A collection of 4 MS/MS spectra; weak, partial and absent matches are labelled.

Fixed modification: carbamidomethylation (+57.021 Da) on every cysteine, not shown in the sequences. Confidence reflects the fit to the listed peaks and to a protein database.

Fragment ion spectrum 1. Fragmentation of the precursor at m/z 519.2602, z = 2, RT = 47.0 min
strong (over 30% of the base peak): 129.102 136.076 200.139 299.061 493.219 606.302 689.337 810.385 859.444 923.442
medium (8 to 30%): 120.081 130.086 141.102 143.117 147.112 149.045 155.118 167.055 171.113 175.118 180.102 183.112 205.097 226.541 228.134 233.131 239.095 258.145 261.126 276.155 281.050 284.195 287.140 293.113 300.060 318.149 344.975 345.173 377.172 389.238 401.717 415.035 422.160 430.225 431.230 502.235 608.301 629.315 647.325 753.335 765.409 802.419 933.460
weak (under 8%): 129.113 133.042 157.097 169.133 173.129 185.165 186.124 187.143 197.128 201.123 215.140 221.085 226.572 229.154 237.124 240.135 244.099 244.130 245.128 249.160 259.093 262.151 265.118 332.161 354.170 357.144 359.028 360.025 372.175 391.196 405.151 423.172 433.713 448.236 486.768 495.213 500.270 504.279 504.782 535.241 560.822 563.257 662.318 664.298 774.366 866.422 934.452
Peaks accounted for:
y1 +K 147.112
y2 +E 276.155
y3 +I 389.238
y5 +EE 647.325
y6 +Y 810.385
b2 +NL 228.134
b3 +Y 391.196
y1-H2O 129.102
y1-NH3 130.086
y2-H2O 258.145
y4-H2O 500.270
y5-H2O 629.315
a2 200.139
int. EEI 372.175
int. LYEE 535.241
immonium Y 136.076
Peptide call: NLYEEIEK (strong, 95%)
Modified residues: none; Intensity explained: 27%; Cleavages seen: 5 of 7; Order not fixed by the main ion series: N1-L2

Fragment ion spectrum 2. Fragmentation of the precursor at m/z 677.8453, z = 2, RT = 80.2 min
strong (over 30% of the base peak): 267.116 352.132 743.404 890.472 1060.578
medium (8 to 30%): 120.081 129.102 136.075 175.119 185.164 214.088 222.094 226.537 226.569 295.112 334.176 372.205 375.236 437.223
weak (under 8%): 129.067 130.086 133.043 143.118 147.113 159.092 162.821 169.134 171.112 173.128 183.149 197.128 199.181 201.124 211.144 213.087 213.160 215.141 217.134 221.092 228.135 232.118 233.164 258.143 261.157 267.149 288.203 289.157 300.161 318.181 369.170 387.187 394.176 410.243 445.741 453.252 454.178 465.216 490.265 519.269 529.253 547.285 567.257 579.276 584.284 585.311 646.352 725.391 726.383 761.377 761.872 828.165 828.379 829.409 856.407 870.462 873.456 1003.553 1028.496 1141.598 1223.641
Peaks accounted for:
y1 +R 175.119
y3 +TV 375.236
y4 +D 490.265
y5 +G 547.285
y6 +V 646.352
y7 +P 743.404
y7^2 372.205
y8 +F 890.472
y8^2 445.741
y9 +L 1003.553
y10 +G 1060.578
y11 +Y 1223.641
b2 +MY 295.112
b3 +G 352.132
b4 +L 465.216
y7-H2O 725.391
y7-NH3 726.383
y8-NH3^2 437.223
a2 267.116
int. GL-CO 143.118
int. PV-CO 169.134
int. GL 171.112
int. TV-CO 173.128
int. PV 197.128
int. TV 201.124
int. YG 221.092
int. GLF 318.181
int. YGL 334.176
immonium F 120.081
immonium Y 136.075
Peptide call: MYGLFPVGDTVR (very strong, 99%)
Modified residues: none; Intensity explained: 69%; Cleavages seen: 10 of 11; Order not fixed by the main ion series: T10-V11

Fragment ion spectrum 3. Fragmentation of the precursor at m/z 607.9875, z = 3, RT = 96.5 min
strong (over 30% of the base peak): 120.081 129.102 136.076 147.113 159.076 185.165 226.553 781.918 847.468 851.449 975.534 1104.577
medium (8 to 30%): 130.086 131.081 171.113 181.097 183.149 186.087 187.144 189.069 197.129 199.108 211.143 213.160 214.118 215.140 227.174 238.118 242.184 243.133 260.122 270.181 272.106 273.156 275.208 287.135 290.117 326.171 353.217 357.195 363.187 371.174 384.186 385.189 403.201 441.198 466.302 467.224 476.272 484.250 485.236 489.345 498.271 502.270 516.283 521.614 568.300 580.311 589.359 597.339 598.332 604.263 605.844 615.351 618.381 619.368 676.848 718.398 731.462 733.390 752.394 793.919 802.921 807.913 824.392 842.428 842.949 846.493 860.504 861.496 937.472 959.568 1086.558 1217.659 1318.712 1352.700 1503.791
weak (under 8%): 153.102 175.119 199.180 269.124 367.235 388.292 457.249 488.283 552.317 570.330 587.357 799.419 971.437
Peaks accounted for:
y1 +K 147.113
y3 +SE 363.187
y4 +L 476.272
y5 +I 589.359
y6 +E 718.398
y7 +K 846.493
y8 +L 959.568
y11 +DDY 1352.700
y11^2 676.848
y12^2 +I 733.390
y13^2 +P 781.918
y13^3 521.614
b2 +TG 159.076
b3 +T 260.122
y1-H2O 129.102
y1-NH3 130.086
b10-H2O 1086.558
a2 131.081
int. PID 326.171
int. PIDD 441.198
int. PIDDY 604.263
immonium Y 136.076
Peptide call: TGTPIDDYLKEILSEK (very strong, 99%)
Modified residues: none; Intensity explained: 29%; Cleavages seen: 11 of 15; Order not fixed by the main ion series: T1-G2, D6-Y8, S14-E15

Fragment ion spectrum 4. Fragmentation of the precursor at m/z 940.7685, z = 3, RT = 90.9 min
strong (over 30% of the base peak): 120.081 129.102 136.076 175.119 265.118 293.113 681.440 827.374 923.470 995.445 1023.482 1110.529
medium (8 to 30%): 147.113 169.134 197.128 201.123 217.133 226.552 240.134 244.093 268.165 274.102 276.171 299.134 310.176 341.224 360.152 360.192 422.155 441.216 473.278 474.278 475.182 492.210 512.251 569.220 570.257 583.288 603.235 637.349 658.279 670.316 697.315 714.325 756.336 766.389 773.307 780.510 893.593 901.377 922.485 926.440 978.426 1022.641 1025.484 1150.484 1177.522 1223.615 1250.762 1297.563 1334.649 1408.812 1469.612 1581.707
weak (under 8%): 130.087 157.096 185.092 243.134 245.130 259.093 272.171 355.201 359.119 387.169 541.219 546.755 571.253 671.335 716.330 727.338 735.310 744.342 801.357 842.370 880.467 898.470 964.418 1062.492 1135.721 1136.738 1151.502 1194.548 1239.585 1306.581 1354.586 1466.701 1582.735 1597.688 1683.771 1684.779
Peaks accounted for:
y1 +K 147.113
y2 +Y 310.176
y3 +M 441.216
y4 +E 570.257
y5 +W 756.336
y6 +A 827.374
y7 +V 926.440
y8 +P 1023.482
y8^2 512.251
y9 +S 1110.529
y10 +L 1223.615
y12 +DQ 1466.701
y13 +D 1581.707
y18^2 1062.492
b2 +YE 293.113
b3 +E 422.155
b4 +F 569.220
b5 +K 697.315
b8 +PSN 995.445
b9^2 +P 546.755
b10 +F 1239.585
b11 +D 1354.586
b12 +D 1469.612
b12^2 735.310
b13 +Q 1597.688
y1-H2O 129.102
y1-NH3 130.087
y11-NH3 1334.649
b8-NH3 978.426
a2 265.118
int. PS-CO 157.096
int. PV-CO 169.134
int. PS 185.092
int. PV 197.128
int. LS 201.123
int. PF-CO 217.133
int. DQ 244.093
int. PF 245.130
int. EE 259.093
int. PVA 268.165
int. FK 276.171
int. PSN 299.134
int. DDQ 359.119
int. PFD 360.152
int. AWE 387.169
int. PFDD 475.182
int. PVAWE 583.288
int. PSNPFD 658.279
int. PVAWEM 714.325
immonium F 120.081
immonium Y 136.076
Peptide call: YEEFKPSNPFDDQLSPVAWEMYK (weak, 50%); else YEEFKPSNPFDDQISPVAWEMYK (weak, 50%)
Looks chimeric with: EKYNIEEEDFISADLELVPALKPR/3 at m/z 940.15, with y1 175.119, y2 272.171, y6 681.440, y7 780.510, y8 893.593, y10 1135.721, b9 1150.484, b10 1297.563, y13 1408.812

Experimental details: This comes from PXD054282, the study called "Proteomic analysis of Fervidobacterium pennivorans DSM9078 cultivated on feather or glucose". The material is from Fervidobacterium pennivorans DSM 9078. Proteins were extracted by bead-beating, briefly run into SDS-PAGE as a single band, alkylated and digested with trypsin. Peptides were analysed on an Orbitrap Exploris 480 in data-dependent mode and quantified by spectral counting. The digestion used trypsin. Acquisition instrument: Orbitrap Exploris 480.